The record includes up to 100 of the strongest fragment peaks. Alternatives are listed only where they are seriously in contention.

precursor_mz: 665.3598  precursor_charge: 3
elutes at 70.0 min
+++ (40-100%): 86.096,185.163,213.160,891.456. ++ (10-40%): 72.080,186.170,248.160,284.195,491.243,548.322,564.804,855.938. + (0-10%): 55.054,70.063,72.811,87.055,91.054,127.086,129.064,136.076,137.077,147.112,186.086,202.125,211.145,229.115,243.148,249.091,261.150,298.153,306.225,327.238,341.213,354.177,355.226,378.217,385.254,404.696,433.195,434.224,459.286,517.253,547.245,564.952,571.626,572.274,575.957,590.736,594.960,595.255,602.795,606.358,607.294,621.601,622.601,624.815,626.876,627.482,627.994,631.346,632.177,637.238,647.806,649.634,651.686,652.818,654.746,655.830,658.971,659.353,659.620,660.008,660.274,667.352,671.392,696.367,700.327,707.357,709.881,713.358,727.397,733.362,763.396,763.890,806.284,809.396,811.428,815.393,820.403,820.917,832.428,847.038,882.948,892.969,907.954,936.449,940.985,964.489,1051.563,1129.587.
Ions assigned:
- y1, 147.11
- y2, 248.16
- y4, 434.22
- y5, 491.24
- y7, 733.36
- y8, 832.43
- y14^2, 763.40
- y15^2, 820.40
- y16^2, 855.94
- y17^2, 891.46
- y18^2, 940.99
- b2, 213.16
- b3, 284.20
- b12^2, 631.35
- y17-17^2, 882.95
- b7-18, 667.35
- a2, 185.16
- prec-18^3, 659.35
- internal GA, 129.06
- internal AN, 186.09
- internal VE, 229.12
- V immonium, 72.08
- L/I immonium, 86.10
- N immonium, 87.06
Candidates, best first:
#1 LVAANTDVQHLVEIGADTK (very strong)
Chemical formula: C86H144N24O30
Calculated monoisotopic mass: 1993.0480 Da
Precursor error: +4.8 ppm
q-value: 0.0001
Source protein: Cell division protein FtsZ (ftsZ, Q9V2S6)
Protein positions: 76-94

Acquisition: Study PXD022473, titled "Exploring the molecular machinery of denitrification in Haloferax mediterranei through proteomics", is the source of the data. Sample species: Haloferax mediterranei ATCC 33500. Conditions of this sample: strain: R-4 (ATCC 33500); material: membrane fraction (detergent micelles); genotype: wild type; treatment: anaerobic with 50 mM nitrate (denitrifying); time: 6 days anaerobic incubation; medium: 20% salt water with 0.5% yeast extract; extract: Triton X-100 solubilised membrane proteins; method: reversed-phase peptide LC, positive ESI QTOF, Auto MS/MS. Protease used: trypsin. Fragmentation used: CID.